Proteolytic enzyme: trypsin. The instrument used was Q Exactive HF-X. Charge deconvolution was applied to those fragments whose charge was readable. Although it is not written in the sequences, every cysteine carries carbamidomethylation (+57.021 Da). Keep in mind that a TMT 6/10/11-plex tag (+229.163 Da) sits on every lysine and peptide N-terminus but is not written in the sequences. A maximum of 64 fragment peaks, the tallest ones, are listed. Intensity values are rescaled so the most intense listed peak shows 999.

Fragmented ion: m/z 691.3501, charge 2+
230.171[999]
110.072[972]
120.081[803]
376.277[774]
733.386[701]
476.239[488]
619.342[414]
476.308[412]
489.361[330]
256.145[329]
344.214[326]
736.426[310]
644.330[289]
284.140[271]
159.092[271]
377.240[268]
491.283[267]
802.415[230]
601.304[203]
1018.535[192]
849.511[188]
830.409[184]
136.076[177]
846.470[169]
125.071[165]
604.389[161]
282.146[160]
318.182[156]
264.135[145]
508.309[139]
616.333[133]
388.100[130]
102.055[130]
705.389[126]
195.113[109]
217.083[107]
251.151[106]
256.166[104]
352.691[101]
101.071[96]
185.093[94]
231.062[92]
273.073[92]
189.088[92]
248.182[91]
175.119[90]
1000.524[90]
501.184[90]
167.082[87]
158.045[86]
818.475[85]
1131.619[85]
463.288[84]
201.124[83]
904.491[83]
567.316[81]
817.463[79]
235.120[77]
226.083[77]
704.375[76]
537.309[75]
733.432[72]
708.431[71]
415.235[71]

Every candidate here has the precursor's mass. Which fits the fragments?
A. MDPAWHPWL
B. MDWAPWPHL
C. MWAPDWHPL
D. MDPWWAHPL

A.

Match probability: 0.98
Interpreted peaks:
mz,ion
110.072,H immonium
159.092,W immonium
230.171,tag ion
318.182,y2
415.235,y3
476.239,b2
616.333,a4
644.330,b4
802.415,a5
830.409,b5